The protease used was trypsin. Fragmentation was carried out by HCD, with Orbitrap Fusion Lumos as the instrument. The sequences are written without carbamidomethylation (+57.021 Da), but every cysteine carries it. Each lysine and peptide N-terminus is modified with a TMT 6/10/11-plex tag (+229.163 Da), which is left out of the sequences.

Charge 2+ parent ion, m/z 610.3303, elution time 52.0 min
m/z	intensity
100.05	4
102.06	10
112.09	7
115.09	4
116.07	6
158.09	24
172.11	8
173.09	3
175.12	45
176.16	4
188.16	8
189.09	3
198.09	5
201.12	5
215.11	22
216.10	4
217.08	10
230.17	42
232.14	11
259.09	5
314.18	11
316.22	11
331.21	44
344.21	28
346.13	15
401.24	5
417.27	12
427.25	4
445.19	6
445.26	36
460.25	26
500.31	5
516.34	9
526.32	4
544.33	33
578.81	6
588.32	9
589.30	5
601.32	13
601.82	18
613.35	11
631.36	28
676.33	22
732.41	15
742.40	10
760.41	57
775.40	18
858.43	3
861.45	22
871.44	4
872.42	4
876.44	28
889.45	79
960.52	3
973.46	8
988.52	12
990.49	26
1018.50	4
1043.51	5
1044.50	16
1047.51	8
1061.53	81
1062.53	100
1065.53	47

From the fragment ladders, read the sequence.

Precursor: m/z 610.3303; charge: 2+; neutral mass: 1218.646 Da.

The y-ion series, read from the C-terminus, with a start of 19.018 (water plus a proton):
y1 175.12: +156.10 = R
y2 232.14: +57.02 = G
y3 331.21: +99.07 = V
y4 460.25: +129.04 = E
y5 589.30: +129.05 = E
y6 676.33: +87.03 = S
y7 775.40: +99.07 = V
y8 876.44: +101.04 = T
MH+ - last y ion: 343.21 = N with the terminal +229.16

b ions read from the N-terminal end; the starting point is a proton (1.007):
b1 344.21: +343.20 = N with the terminal +229.16
b2 445.26: +101.05 = T
b3 544.33: +99.07 = V
b4 631.36: +87.03 = S
b5 760.41: +129.05 = E
b6 889.45: +129.04 = E
b7 988.52: +99.07 = V
Delta (MH+ - H2O - last b): 213.12 = possibly G + R, or N + V (order not shown)

Matched to NTVSEEVGR, 1218.641 Da calc.

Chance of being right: 0.99
Fragment matches: y1 (175.12) | y2 (232.14) | y3 (331.21) | y4 (460.25) | y5 (589.30) | y6 (676.33) | y7 (775.40) | y8 (876.44) | b1 (344.21) | b2 (445.26) | b3 (544.33) | b4 (631.36) | b5 (760.41) | b6 (889.45) | b7 (988.52) | y1-NH3 (158.09) | y2-NH3 (215.11) | y3-NH3 (314.18) | y8-H2O (858.43) | b2-H2O (427.25) | b3-H2O (526.32) | b4-H2O (613.35) | b5-H2O (742.40) | b6-H2O (871.44) | b6-NH3 (872.42) | a1 (316.22) | a2 (417.27) | a3 (516.34) | a5 (732.41) | a6 (861.45) | a7 (960.52) | precursor-H2O 2+ (601.32) | precursor-NH3 2+ (601.82) | internal SE-CO (189.09) | internal TV (201.12) | internal SE (217.08) | internal EE (259.09) | internal SEE (346.13) | internal VSEE (445.19) | imm. E (102.06) | imm. R-NH3 (112.09) | cleaved tag (230.17)